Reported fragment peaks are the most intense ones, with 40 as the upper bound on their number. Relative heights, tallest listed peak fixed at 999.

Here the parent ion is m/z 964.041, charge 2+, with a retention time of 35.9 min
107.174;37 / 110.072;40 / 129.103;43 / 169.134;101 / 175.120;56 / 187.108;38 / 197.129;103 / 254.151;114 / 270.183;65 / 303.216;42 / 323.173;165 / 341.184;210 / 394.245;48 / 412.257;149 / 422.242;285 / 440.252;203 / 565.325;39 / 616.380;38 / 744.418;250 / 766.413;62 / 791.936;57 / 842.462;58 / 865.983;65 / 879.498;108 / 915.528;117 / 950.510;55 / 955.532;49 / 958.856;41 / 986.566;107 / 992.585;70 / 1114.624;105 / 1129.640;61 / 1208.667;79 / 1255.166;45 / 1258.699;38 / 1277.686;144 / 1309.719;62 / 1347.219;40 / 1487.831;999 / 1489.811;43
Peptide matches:
1. PVGSVPIYQAGIEAIEKR - confident, 99%
Chemical formula: C87H143N23O26 | Explained intensity: 75% | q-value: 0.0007 | Neutral mass: 1926.067 Da
Peak annotations:
1487.831 → y(13)
422.242 → b(5)-H2O
744.418 → y(13)++
341.184 → b(4)
440.252 → b(5)
323.173 → b(4)-H2O
412.257 → a(5)
1277.686 → y(11)
915.528 → y(8)
254.151 → b(3)
986.566 → y(9)
1114.624 → y(10)
197.129 → b(2)
169.134 → a(2)
865.983 → y(16)++
175.120 → y(1)
955.532 → p-NH3++
303.216 → y(2)
616.380 → y(5)
187.108 → internal SV

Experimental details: The sample originates from Desulfofundulus sp. TPOSR. Sample conditions: strain: TPOSR (DSM 110707); genome: GCF_011393055.1; material: cells; treatment: lactate (20 mM) as electron donor; time: mid-exponential phase. Protein cleavage by trypsin. Spectra from Orbitrap Exploris 480, fragmentation method HCD.